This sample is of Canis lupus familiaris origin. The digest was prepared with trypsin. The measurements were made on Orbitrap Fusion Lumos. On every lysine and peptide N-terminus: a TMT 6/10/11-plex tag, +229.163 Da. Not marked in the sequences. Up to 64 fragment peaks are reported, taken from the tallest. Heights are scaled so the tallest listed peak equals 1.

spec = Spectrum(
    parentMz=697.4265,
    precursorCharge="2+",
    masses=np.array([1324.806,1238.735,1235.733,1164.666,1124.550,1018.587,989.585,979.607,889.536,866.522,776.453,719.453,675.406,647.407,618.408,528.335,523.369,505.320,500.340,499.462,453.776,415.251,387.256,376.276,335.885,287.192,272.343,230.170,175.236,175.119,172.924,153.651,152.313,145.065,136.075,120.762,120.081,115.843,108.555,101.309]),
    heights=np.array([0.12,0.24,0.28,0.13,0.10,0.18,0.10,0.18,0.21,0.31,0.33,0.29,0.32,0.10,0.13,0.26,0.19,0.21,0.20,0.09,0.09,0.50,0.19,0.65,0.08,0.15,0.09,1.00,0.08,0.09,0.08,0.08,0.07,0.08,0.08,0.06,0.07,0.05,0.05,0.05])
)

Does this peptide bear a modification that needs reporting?
No, nothing to report.

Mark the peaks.
376.276 y1
505.320 y2
618.408 y3
719.453 y4
866.522 y5
979.607 y6
287.192 b1
415.251 b2
528.335 b3
675.406 b4
776.453 b5
889.536 b6
1018.587 b7
387.256 a2
500.340 a3
647.407 a4
120.081 imm. F
230.170 intact tag

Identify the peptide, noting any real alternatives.
GQIFTLEK
Conf.: confident